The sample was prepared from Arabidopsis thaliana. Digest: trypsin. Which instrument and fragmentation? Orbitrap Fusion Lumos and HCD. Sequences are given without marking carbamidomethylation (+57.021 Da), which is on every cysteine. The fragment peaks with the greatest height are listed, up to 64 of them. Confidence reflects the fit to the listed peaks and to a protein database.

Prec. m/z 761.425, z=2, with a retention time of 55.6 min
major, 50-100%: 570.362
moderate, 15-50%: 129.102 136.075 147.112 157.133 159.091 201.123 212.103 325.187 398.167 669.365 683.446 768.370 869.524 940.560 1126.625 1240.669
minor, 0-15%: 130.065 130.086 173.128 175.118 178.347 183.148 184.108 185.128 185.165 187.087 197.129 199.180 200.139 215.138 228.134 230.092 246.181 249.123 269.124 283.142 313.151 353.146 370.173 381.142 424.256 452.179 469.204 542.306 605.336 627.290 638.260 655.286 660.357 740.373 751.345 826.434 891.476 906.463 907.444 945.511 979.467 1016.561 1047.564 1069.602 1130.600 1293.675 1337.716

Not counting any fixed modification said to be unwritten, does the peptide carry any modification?
No, there is none to report.

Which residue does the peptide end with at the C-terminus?
That is lysine (K).

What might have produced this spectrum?
ALPNGEAWIPNLVK
How sure: 99%

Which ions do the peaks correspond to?
mz,ion
129.102,y1-H2O
130.086,y1-NH3
147.112,y1
157.133,a2
159.091,imm. W
184.108,int. PN-CO
185.128,b2
200.139,int. NL-CO
212.103,int. PN
228.134,int. NL
246.181,y2
269.124,int. PNG
325.187,int. LPN
398.167,int. PNGE
424.256,int. PNLV
469.204,int. PNGEA
570.362,y5
655.286,int. PNGEAW
660.357,y12-H2O^2
669.365,y12^2
683.446,y6
869.524,y7
940.560,y8
1069.602,y9
1126.625,y10
1240.669,y11
1337.716,y12

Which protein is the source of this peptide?
Translocase of chloroplast 33, chloroplastic (TOC33, O23680), residues 222 to 235 (shared; other genes: 2).

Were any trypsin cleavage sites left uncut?
It has none.